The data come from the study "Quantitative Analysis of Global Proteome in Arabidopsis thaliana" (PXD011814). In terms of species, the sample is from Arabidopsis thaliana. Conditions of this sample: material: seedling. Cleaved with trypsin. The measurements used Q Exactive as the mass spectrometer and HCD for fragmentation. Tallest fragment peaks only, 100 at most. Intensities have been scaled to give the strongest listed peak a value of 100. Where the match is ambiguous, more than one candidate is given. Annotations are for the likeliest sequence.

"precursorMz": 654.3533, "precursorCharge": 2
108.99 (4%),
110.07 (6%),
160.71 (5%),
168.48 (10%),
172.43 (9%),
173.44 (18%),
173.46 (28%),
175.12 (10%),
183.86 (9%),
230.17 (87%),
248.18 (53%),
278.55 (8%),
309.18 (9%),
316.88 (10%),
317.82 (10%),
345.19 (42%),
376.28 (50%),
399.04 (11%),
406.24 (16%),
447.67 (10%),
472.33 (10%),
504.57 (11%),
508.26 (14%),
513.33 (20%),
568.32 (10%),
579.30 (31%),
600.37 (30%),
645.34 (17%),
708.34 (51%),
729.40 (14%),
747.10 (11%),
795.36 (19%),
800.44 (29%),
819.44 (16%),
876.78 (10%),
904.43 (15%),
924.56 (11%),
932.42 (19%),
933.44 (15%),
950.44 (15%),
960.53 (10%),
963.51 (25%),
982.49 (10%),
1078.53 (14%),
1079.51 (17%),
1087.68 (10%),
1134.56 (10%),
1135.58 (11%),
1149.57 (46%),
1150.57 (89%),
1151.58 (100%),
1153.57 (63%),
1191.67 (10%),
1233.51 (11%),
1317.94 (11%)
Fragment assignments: 230.17 (tag ion); 708.34 (b4); 376.28 (y1); 345.19 (b1); 579.30 (b3); 600.37 (y3); 800.44 (y5); 963.51 (y6); 513.33 (y2); 795.36 (b5); 932.42 (b6); 645.34 (parent-H2O++); 904.43 (a6); 729.40 (y4); 508.26 (b2); 110.07 (Imm-H)
Top hit: [+229.1629]-DYAESHK[+229.1629]
Chance of being right: 99%
Elemental formula: C52[13C]8H92N12[15N]2O18; Precursor mass error: -0.2 ppm; Matched intensity: 39%; Backbone bonds with an ion: 6 of 6; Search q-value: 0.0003; Precursor neutral mass: 1306.692 Da